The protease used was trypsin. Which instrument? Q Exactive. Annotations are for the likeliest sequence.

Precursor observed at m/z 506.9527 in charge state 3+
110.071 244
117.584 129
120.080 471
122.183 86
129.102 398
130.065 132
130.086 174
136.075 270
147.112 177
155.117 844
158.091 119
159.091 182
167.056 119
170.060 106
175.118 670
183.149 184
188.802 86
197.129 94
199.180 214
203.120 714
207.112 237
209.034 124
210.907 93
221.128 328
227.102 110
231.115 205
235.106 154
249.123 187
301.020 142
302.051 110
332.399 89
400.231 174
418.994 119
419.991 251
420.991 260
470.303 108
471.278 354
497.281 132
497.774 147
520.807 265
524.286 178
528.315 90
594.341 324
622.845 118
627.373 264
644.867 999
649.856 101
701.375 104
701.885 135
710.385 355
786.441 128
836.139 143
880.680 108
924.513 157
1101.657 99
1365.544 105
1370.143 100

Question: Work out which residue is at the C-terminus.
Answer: Arginine (R).

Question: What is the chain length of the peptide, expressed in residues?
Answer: The peptide has 13 residues.

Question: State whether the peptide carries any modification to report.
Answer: None to report.

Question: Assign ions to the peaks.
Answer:
- 120.080: F immonium
- 158.091: y1-NH3
- 175.118: y1
- 203.120: a2
- 221.128: internal-TF-CO
- 227.102: internal-PE
- 231.115: b2
- 249.123: internal-TF
- 471.278: y8++
- 520.807: y9++
- 594.341: y10++
- 627.373: y5
- 644.867: y11++
- 701.375: y12-H2O++
- 701.885: y12-NH3++
- 710.385: y12++
- 924.513: y8-NH3

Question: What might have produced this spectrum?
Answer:
1) VMTFVGTRPEIIR - secure, 99%

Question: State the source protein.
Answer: UDP-N-acetylglucosamine 2-epimerase (NITMOv2_3487, A0A0K2GG94), residues 7 to 19.

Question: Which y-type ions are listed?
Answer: y1, y5, y8, y9, y10, y11 and y12.

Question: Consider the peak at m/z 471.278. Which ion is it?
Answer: What appears at m/z 471.278 is y8++, namely the last 8 residues (GTRPEIIR), charge 2+.

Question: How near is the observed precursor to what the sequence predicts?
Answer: The calculated m/z is 506.9535, so the error is -1.7 ppm.